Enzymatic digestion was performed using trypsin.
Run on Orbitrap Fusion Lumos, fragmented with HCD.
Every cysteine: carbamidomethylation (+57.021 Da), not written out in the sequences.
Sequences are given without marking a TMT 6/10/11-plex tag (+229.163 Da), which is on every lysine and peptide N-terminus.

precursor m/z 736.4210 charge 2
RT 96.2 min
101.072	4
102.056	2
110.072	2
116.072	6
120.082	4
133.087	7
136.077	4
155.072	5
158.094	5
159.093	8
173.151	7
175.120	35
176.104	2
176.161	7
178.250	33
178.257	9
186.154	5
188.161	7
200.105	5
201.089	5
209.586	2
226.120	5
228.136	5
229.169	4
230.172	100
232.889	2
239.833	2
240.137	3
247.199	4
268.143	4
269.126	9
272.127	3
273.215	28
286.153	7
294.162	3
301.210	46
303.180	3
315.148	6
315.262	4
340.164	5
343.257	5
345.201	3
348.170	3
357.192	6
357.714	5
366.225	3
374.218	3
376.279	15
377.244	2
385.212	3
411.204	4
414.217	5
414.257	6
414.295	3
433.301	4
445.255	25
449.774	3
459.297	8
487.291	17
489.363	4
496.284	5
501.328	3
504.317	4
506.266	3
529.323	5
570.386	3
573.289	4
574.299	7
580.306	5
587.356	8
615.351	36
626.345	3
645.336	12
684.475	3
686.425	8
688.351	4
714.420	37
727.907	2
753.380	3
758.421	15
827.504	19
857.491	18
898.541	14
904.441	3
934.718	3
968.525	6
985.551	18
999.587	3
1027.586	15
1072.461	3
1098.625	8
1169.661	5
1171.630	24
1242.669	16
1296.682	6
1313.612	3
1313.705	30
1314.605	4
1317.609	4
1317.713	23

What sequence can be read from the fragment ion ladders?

The uncharged mass of the precursor at m/z 736.4210 (2+) is 1470.827 Da.

Reading from the C-terminal end, the y series starts at water plus a proton (19.018):
y1 175.120: +156.102 = R
y2 303.180: +128.060 = Q
y3 374.218: +71.038 = A
y4 445.255: +71.037 = A
y5 574.299: +129.044 = E
y6 645.336: +71.037 = A
y7 758.421: +113.085 = L/I
y8 857.491: +99.070 = V
y9 985.551: +128.060 = Q
y10 1171.630: +186.079 = W
The gap from the last y ion to the whole peptide (MH+) is 300.20, which corresponds to A with the terminal +229.16

b series, read from the N-terminus, starting from a proton (1.007):
b1 301.210: +300.203 = A with the terminal +229.16
b2 487.291: +186.081 = W
b3 615.351: +128.060 = Q
b4 714.420: +99.069 = V
b5 827.504: +113.084 = L/I
b6 898.541: +71.037 = A
b7 1027.586: +129.045 = E
b8 1098.625: +71.039 = A
b9 1169.661: +71.036 = A
Mass difference, last b ion to MH+ minus H2O: 284.16 = a gap that fits Q + R (order open)

The assignment is AWQVLAEAAQR, and calculation gives its mass as 1470.815 Da. Note that the steps do not separate L from I.

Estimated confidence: 0.99
Identified fragments: {"175.120": "y1+ +R", "303.180": "y2+ +Q", "374.218": "y3+ +A", "445.255": "y4+ +A", "574.299": "y5+ +E", "645.336": "y6+ +A", "758.421": "y7+ +L", "857.491": "y8+ +V", "985.551": "y9+ +Q", "1171.630": "y10+ +W", "301.210": "b1+ +A", "487.291": "b2+ +W", "615.351": "b3+ +Q", "714.420": "b4+ +V", "827.504": "b5+ +L", "898.541": "b6+ +A", "1027.586": "b7+ +E", "1098.625": "b8+ +A", "1169.661": "b9+ +A", "158.094": "y1-NH3+", "286.153": "y2-NH3+", "357.192": "y3-NH3+", "968.525": "y9-NH3+", "273.215": "a1+", "459.297": "a2+", "587.356": "a3+", "686.425": "a4+", "999.587": "a7+", "727.907": "p-NH3++", "200.105": "internal AQ", "201.089": "internal AE", "228.136": "internal QV", "272.127": "internal AEA", "315.148": "internal WQ", "385.212": "internal LAEA", "414.217": "internal WQV", "101.072": "Imm-Q", "102.056": "Imm-E", "159.093": "Imm-W", "230.172": "intact tag"}